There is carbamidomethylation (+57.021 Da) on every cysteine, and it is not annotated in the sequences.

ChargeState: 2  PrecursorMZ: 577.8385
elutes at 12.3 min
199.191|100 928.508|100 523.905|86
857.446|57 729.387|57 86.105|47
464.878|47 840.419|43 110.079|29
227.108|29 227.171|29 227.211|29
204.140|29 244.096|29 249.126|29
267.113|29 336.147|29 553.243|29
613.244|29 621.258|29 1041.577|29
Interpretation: IIAQNQQIAR
Confidence: 0.90
Source protein: Bifunctional protein HldE (hldE, O25529)
Peak labels: 729.387 (y6+), 857.446 (y7+), 928.508 (y8+), 1041.577 (y9+), 840.419 (y7-NH3+)

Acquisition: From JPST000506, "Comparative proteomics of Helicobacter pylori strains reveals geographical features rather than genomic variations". For digestion, trypsin was used.